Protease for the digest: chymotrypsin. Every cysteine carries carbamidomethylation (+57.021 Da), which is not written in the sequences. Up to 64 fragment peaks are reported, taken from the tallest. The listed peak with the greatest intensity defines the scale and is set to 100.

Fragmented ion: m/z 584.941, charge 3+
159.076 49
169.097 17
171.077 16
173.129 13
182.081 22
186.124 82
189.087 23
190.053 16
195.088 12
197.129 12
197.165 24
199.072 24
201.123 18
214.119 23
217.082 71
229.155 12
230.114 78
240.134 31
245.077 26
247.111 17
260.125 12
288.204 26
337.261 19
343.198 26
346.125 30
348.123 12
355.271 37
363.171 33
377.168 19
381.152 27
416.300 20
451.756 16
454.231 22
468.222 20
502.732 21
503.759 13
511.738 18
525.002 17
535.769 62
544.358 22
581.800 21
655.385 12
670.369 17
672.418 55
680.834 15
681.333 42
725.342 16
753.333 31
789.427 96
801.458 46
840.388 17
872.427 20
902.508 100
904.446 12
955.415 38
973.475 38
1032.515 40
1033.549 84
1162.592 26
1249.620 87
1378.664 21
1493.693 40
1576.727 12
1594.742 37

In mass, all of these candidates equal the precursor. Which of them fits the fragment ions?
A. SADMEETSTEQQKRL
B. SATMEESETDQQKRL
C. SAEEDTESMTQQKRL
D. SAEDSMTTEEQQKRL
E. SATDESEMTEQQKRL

E, SATDESEMTEQQKRL. b and y ions with a match: 9 for A, 8 for B, 6 for C, 7 for D and 16 for E.

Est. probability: 0.99
Ion assignments:
ion	m/z
b2	159.076
b3	260.125
y2	288.204
int TDE	346.125
int SEM	348.123
y3	416.300
y7(2+)	451.756
y4	544.358
y9(2+)	581.800
y5-17	655.385
y5	672.418
y11-18(2+)	680.834
y6	801.458
y7	902.508
y8	1033.549
y9	1162.592
y10	1249.620
y11	1378.664
y12	1493.693
y13-18	1576.727
y13	1594.742